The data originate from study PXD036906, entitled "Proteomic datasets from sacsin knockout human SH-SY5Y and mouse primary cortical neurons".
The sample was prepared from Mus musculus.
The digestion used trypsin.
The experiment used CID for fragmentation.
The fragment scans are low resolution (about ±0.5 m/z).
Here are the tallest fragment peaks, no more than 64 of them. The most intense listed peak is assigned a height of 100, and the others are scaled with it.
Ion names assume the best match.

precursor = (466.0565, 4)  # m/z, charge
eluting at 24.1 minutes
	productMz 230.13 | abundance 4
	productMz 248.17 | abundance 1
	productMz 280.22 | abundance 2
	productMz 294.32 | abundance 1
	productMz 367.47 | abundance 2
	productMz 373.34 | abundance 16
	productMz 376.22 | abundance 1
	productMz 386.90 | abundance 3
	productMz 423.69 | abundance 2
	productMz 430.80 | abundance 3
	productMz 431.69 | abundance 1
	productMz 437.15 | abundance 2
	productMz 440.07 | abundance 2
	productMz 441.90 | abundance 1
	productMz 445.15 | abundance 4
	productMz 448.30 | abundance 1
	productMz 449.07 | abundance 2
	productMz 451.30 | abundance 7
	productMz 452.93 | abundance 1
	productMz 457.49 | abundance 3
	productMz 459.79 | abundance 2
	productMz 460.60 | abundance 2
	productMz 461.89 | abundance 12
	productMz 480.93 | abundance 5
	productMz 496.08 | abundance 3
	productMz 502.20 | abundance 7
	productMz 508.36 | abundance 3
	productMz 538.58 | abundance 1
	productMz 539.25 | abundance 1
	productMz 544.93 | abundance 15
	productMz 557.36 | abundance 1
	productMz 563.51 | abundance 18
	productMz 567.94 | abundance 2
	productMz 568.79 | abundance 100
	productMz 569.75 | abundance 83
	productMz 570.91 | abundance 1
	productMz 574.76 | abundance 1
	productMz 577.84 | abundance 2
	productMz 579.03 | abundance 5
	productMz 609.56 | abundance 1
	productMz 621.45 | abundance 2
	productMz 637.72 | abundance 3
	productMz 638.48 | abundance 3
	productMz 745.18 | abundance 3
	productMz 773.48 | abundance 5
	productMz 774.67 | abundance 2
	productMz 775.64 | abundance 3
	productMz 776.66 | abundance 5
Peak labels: b3++ = 386.90 | b4++ = 451.30 | parent-H2O++++ = 461.89 | y4++ = 480.93 | b5++ = 508.36
Sequence: [TMT6plex]-K[TMT6plex]GQENLK[TMT6plex]K[TMT6plex], probability 90%
Elemental formula: C72[13C]16H153N17[15N]4O21
Calculated monoisotopic mass: 1860.1968 Da
Error: +0.0 ppm
Explained intensity: 8%
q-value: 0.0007
Neutral mass: 1860.197 Da
Order taken from the database: K1-Q3, L6-K8